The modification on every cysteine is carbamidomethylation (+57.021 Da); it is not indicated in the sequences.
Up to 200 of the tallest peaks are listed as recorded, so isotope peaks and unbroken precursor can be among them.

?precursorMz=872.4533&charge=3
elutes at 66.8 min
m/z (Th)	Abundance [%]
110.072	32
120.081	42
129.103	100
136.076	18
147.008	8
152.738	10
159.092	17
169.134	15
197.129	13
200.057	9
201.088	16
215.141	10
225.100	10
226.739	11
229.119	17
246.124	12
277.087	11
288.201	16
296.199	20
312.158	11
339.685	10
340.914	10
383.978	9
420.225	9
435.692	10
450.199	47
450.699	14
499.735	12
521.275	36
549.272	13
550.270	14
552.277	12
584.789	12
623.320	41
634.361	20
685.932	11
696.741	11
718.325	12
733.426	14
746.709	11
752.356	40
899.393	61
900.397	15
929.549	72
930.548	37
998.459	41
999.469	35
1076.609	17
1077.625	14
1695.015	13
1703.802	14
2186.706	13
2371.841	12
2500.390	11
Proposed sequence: HSVDLAEM(ox)VVEAEIFPVVLTCLK [firm]
PTMs: oxidation on M8
Calculated monoisotopic mass: 2614.3386 Da
Error: -0.2 ppm
Explained intensity: 74%
Protein match: Sperm-associated antigen 6 (SPAG6, O75602)
Species: Homo sapiens
Order not fixed by the main ion series: H1-S2, V3-L5, E11-I14, P16-V17, C21-K23
Fragment ions: 110.072 immonium H, 120.081 immonium F, 129.103 y1-H2O, 169.134 internal PV-CO, 197.129 internal PV, 201.088 internal AE, 215.141 internal LT, 225.100 b2, 229.119 internal DL, 277.087 internal EM(ox), 296.199 internal PVV, 312.158 b6^2+, 420.225 y3, 450.199 b8^2+, 450.699 b8^2+ isotope, 499.735 b9^2+, 521.275 y4, 549.272 b10^2+, 552.277 b5, 623.320 b6, 634.361 y5, 733.426 y6, 752.356 b7, 899.393 b8, 900.397 b8 isotope, 929.549 y8, 930.548 y8 isotope, 998.459 b9, 999.469 b9 isotope, 1076.609 y9

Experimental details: Sample from Homo sapiens. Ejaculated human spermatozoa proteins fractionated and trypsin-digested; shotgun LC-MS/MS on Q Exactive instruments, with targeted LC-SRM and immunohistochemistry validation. Sample conditions: material: ejaculated spermatozoa. Peptides were generated by digestion with trypsin. The fragments were produced by HCD.